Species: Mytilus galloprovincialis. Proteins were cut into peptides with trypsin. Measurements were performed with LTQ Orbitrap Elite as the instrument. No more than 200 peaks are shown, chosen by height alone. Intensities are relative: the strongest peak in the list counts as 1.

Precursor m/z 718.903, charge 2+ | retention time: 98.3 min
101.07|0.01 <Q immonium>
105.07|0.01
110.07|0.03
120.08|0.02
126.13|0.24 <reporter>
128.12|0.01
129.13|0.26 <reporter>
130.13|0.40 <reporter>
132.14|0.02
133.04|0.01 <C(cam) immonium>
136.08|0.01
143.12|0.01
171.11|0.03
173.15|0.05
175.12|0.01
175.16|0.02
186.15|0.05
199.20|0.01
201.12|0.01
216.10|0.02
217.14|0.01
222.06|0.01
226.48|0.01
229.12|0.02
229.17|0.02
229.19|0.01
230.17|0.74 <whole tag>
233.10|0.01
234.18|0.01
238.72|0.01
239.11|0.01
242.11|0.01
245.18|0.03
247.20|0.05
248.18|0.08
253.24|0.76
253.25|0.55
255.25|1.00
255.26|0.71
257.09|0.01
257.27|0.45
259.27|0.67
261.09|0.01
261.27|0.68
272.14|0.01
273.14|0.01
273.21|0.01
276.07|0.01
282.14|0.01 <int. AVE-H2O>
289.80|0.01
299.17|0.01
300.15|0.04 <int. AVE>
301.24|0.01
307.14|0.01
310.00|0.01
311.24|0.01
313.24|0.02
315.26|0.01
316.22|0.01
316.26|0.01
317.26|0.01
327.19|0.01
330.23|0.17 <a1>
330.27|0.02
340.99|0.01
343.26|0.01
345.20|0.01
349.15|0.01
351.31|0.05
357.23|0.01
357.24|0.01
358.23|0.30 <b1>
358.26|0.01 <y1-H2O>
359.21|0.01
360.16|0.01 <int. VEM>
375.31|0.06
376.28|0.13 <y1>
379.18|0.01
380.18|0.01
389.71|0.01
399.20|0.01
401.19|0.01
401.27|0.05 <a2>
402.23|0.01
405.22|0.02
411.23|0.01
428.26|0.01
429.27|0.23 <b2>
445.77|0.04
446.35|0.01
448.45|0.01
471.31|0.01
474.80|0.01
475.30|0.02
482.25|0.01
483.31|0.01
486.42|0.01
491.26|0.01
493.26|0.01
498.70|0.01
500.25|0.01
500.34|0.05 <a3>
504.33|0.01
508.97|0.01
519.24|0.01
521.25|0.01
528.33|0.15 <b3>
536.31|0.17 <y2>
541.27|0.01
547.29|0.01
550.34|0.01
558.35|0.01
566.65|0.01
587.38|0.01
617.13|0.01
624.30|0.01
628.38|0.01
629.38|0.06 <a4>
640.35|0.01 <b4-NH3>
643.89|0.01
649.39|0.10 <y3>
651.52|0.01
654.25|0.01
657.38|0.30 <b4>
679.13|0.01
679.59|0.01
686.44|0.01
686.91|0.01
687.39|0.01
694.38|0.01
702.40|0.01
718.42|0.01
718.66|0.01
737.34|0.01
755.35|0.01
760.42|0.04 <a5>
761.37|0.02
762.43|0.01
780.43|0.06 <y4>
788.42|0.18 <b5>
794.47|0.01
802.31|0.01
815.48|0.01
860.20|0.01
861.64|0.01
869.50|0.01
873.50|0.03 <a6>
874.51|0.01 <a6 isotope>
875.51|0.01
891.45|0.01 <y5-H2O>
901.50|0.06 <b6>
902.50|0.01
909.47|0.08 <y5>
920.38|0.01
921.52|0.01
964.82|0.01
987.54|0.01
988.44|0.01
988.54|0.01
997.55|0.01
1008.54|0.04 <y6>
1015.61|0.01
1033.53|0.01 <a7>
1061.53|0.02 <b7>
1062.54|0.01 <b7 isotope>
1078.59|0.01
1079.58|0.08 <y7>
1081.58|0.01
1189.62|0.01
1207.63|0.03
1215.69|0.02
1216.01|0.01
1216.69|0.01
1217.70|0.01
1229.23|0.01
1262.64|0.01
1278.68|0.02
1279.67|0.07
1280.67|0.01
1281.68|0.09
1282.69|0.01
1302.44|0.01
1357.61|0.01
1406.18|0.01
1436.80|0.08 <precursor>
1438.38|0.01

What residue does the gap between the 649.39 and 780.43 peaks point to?
Spacing 131.04 -> methionine (M), residue mass 131.04.

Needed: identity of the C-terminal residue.
Lysine, written K.

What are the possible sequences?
{"[+229.1629]-QAVEMIC[+57.0215]K[+229.1629]": 0.99}

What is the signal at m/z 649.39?
The ion observed at m/z 649.39 is y3. It represents the last 3 residues (ICK), charge 1+.